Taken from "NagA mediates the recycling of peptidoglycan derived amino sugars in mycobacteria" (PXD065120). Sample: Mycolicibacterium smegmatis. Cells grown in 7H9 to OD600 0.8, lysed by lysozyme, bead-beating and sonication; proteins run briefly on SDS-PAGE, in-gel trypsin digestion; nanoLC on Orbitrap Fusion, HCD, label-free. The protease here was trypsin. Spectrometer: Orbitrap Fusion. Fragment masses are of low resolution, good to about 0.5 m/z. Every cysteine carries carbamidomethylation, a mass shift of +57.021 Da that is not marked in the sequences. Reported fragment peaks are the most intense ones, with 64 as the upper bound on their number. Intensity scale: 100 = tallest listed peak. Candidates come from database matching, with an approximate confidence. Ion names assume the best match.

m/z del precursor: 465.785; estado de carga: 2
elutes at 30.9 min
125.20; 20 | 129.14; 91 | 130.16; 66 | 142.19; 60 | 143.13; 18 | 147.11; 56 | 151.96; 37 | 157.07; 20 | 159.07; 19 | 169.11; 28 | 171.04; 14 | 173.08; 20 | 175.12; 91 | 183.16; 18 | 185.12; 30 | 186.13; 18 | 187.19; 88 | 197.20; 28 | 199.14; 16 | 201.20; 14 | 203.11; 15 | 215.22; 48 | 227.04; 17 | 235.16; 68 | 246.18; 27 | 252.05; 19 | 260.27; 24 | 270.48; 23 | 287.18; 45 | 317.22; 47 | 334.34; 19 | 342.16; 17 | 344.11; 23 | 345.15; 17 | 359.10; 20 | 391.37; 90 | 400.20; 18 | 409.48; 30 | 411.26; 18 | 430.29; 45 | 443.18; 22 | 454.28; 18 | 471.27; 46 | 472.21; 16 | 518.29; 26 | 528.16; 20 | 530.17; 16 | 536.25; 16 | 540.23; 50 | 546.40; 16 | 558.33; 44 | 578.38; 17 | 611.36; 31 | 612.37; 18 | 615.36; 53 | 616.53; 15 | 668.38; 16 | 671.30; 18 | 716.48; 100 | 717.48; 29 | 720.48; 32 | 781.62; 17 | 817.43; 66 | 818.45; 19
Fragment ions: {"147.11": "y1+", "246.18": "y2+", "317.22": "y3+", "430.29": "y4+", "558.33": "y5+", "615.36": "y6+", "716.48": "y7+", "817.43": "y8+", "409.48": "y8++", "215.22": "b2+", "129.14": "y1-H2O+", "197.20": "b2-H2O+", "668.38": "b7-NH3+", "187.19": "a2+", "616.53": "y6+ isotope", "717.48": "y7+ isotope", "818.45": "y8+ isotope"}
Shortlist:
- LTTGQLAVK (99%)
Mods: none
Calculated monoisotopic mass: 929.5546 Da
Intensity explained: 38%
Cleavages seen: 8 of 8
Source protein: Malto-oligosyltrehalose trehalohydrolase (treZ, I7G8P5)
Position in protein: 392-400
Organism: Mycolicibacterium smegmatis
Observed mass: 929.555 Da